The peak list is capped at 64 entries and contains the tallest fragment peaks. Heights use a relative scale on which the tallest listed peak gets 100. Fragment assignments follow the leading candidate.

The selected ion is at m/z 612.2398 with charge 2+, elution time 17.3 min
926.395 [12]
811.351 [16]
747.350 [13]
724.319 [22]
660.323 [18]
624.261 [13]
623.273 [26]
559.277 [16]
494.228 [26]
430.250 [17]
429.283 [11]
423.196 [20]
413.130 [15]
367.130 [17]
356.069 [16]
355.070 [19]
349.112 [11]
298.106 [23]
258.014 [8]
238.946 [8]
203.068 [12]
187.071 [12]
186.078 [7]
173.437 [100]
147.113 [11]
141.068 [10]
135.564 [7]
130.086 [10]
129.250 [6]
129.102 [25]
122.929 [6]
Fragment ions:
y1: 147.113
y3: 423.196
y4: 494.228
y5: 623.273
y6: 724.319
y7: 811.351
b3: 298.106
b4: 413.130
y1-H2O: 129.102
y1-NH3: 130.086
y5-CH4SO: 559.277
y6-CH4SO: 660.323
y7-CH4SO: 747.350
Top hit: [Gln->pyro-Glu]-QDADSTEAM[Oxidation]EK
Confidence: almost certain
Modified residues: cyclisation to pyroglutamate on the N-terminus and oxidation on M9
Formula: C47H74N12O24S
Calculated mass: 1222.4660 Da
Bonds covered: 7 of 10

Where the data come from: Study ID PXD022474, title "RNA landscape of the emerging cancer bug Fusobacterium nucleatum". Taxonomy: Fusobacterium nucleatum subsp. nucleatum ATCC 23726. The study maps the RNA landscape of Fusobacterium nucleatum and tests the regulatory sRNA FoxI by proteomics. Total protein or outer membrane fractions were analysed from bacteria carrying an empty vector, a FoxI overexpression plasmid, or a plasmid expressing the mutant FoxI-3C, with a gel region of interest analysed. Conditions of this sample: strain: ATCC 23726. Protein digestion was performed with trypsin. MS instrument: Orbitrap Fusion | fragmentation: HCD.